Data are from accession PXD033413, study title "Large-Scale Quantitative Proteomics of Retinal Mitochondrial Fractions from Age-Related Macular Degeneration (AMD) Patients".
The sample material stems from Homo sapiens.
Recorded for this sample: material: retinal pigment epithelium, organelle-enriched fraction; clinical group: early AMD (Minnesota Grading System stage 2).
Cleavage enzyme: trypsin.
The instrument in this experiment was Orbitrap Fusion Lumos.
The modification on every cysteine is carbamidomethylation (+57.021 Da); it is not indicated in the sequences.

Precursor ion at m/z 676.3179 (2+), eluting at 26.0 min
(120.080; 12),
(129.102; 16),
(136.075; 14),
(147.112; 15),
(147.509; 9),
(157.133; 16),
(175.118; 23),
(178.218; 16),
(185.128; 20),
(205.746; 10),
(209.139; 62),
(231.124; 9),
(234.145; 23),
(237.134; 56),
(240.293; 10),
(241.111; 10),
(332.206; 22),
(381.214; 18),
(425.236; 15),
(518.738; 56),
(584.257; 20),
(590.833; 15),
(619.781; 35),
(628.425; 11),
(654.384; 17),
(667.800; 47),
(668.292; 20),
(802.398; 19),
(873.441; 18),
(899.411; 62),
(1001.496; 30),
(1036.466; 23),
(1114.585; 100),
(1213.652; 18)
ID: IAMHSDSQTFSK - very strong, 99%
Modifications: none | Theoretical neutral mass: 1350.6238 Da | Error: -1.9 ppm | Share of listed intensity explained: 42% | Bonds covered: 7 of 11 | Protein's organism: Homo sapiens | Measured neutral mass: 1350.621 Da | Residues the ladder does not order: S5-T9
Peak identities:
147.112,y1
234.145,y2
381.214,y3
899.411,y8
1036.466,y9
518.738,y9^2
584.257,y10^2
619.781,y11^2
185.128,b2
129.102,y1-18
157.133,a2
667.800,precursor-17^2
120.080,imm(F)